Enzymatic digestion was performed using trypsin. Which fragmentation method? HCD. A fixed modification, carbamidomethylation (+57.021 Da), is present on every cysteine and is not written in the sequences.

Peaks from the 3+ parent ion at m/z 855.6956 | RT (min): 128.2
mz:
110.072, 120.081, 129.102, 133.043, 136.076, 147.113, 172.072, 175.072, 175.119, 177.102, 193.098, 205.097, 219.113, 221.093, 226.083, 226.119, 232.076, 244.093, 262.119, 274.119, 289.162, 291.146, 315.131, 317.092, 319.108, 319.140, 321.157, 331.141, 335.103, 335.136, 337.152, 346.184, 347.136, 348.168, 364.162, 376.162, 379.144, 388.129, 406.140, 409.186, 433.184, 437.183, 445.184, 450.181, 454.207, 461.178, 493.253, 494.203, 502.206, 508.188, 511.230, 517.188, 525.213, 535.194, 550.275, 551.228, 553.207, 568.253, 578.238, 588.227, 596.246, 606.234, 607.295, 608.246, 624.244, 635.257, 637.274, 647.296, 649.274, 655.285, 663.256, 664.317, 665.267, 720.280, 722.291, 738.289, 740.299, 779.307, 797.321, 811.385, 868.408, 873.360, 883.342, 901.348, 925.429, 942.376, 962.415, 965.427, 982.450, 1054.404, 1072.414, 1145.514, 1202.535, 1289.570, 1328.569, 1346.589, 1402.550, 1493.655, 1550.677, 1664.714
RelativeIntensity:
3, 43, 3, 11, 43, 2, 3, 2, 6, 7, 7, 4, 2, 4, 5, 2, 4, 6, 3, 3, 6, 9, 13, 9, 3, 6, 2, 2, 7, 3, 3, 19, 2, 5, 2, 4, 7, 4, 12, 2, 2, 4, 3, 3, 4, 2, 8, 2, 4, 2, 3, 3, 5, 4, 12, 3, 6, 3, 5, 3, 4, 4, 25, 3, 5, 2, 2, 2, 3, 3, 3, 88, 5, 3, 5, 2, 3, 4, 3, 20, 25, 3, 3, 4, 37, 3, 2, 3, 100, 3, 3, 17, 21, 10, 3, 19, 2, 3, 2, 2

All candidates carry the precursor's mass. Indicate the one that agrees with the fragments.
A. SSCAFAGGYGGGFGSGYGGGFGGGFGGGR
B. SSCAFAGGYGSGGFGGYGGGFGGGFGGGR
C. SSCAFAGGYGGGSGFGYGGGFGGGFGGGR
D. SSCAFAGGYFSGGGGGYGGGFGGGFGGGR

It is A, SSCAFAGGYGGGFGSGYGGGFGGGFGGGR.

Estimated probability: 0.99
Fragment assignments: immonium F (120.081); immonium C(cam) (133.043); immonium Y (136.076); internal GGG (172.072); b(2) (175.072); y(1) (175.119); internal GF-CO (177.102); internal GY-CO (193.098); internal GF (205.097); internal AF (219.113); internal GY (221.093); internal CA (232.076); internal GGF (262.119); y(3) (289.162); b(3)-H2O (317.092); internal SCA (319.108); internal GGGF (319.140); b(3) (335.103); internal GGYG (335.136); y(4) (346.184); internal CAF (379.144); b(4)-H2O (388.129); b(4) (406.140); internal CAFA (450.181); y(5) (493.253); a(5) (525.213); b(5)-H2O (535.194); y(6) (550.275); b(5) (553.207); b(6)-H2O (606.234); y(7) (607.295); b(6) (624.244); y(8)-NH3 (647.296); b(7)-H2O (663.256); y(8) (664.317); b(8)-H2O (720.280); b(8) (738.289); y(9) (811.385); y(10) (868.408); a(9) (873.360); b(9)-H2O (883.342); b(9) (901.348); y(11) (925.429); y(23)-H2O²⁺ (962.415); y(12)-NH3 (965.427); y(12) (982.450); b(12)-H2O (1054.404); b(12) (1072.414); y(13) (1145.514); y(14) (1202.535); y(15) (1289.570); y(16)-H2O (1328.569); y(16) (1346.589); b(16)-H2O (1402.550); y(17) (1493.655); y(18) (1550.677); y(20) (1664.714)